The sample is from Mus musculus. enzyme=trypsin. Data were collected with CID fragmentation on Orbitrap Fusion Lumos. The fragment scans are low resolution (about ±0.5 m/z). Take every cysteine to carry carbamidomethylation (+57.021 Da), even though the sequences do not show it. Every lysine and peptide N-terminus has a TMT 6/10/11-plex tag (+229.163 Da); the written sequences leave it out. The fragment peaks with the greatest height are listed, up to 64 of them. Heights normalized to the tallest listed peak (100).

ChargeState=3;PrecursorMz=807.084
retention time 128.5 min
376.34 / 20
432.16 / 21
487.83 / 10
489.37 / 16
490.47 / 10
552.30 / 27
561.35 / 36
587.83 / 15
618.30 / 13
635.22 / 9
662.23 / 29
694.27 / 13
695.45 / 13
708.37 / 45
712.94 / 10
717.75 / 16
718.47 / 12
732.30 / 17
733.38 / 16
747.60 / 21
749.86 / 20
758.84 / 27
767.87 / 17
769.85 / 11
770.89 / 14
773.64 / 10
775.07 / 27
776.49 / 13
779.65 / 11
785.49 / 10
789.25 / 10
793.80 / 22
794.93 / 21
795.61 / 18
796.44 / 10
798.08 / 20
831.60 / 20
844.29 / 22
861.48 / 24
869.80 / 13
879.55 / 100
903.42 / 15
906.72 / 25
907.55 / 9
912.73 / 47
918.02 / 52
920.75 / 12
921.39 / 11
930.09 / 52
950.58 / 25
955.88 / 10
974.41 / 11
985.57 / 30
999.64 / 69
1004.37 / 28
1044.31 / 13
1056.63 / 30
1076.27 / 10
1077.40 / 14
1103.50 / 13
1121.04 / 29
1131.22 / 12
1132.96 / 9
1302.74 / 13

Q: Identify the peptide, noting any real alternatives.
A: {"MGQVSELEAQLTQLTEEQR": "99%"}

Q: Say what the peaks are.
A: 432.16 = y3, 561.35 = y4, 662.23 = y5, 903.42 = y7, 1004.37 = y8, 732.30 = b5, 861.48 = b6, 974.41 = b7, 1103.50 = b8, 587.83 = b9^2+, 1302.74 = b10, 708.37 = b11^2+, 758.84 = b12^2+, 879.55 = b14^2+, 930.09 = b15^2+, 985.57 = b16-H2O^2+, 844.29 = y14^2+ or b6-NH3

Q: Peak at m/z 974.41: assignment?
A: That's b7 at m/z 974.41, in other words the first 7 residues (MGQVSEL), charge 1+.

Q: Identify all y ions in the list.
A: y3, y4, y5, y7 and y8.